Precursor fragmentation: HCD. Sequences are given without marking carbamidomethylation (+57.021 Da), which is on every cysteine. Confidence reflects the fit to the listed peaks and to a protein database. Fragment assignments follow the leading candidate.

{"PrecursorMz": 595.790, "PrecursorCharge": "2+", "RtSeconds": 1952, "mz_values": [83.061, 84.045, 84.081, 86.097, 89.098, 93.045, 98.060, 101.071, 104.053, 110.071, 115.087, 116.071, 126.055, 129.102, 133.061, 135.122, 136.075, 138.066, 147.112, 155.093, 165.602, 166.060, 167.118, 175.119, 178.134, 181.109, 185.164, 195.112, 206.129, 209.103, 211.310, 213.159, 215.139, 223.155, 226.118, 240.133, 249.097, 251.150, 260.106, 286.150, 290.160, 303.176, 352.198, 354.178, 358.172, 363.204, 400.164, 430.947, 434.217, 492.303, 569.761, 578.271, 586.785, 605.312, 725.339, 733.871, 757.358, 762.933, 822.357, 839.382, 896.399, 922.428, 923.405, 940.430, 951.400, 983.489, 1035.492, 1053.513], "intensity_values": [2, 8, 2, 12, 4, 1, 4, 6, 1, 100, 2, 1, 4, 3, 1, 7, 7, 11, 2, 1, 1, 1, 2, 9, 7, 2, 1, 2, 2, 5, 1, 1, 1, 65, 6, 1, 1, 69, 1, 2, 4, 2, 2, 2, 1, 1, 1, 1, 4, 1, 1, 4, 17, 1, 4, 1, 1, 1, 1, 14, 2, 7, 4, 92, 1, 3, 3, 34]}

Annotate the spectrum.
y1: 175.119
y2: 303.176
y3: 434.217
y5: 725.339
y6: 839.382
y7: 940.430
y8: 1053.513
b2: 251.150
b3: 352.198
b6: 757.358
y2-17: 286.150
y6-17: 822.357
y7-17: 923.405
a2: 223.155
precursor-18^2+: 586.785
internal LT: 215.139
internal MQ: 260.106
Imm-Q-17: 84.045
Imm-L/I: 86.097
Imm-Q: 101.071
Imm-M: 104.053
Imm-H: 110.071
Imm-Y: 136.075

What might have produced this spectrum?
HLTNQYMQR, 0.99

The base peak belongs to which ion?
m/z 110.071 is labelled Imm-H, which refers to the immonium ion of histidine.

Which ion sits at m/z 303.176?
m/z 303.176 is due to y2, that is, the last 2 residues (QR), charge 1+.

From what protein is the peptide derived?
Polyadenylate-binding protein 1 (PABPC1, P11940), residues 377 to 385 (shared; other genes: 1).

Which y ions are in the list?
y1, y2, y3, y5, y6, y7 and y8.